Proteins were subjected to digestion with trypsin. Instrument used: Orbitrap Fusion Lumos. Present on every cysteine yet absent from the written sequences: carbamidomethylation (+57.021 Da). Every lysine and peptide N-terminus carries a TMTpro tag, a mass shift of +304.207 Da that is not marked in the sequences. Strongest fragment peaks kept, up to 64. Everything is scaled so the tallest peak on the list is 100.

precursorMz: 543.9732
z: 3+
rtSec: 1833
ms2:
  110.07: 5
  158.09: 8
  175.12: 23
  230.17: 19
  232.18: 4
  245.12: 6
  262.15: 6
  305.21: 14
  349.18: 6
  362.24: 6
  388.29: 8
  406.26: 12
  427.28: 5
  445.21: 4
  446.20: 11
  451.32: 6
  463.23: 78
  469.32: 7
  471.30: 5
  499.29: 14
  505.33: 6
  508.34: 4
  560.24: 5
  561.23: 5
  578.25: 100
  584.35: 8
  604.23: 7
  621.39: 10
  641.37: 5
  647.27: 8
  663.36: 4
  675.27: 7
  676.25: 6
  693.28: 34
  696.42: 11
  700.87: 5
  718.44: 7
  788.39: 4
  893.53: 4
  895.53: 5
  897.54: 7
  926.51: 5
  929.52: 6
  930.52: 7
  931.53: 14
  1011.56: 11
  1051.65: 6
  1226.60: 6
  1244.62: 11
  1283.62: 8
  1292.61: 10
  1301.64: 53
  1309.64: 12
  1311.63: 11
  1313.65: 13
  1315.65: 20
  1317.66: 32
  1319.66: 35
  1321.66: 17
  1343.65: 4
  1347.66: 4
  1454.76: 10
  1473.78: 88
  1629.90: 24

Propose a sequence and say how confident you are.
TVKN(+0.98)DNSSR
Confidence in the match: very strong

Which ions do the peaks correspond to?
y1-NH3 158.09
y1 175.12
y2-NH3 245.12
y2 262.15
tag ion 305.21
y3 349.18
b1 406.26
y4-H2O 445.21
y4-NH3 446.20
y4 463.23
b3^2 469.32
b2 505.33
y5-H2O 560.24
y5-NH3 561.23
y5 578.25
b5^2 584.35
b6^2 641.37
y6-H2O 675.27
y6-NH3 676.25
y6 693.28
precursor 1629.90

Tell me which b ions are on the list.
b1, b2, b3, b5 and b6.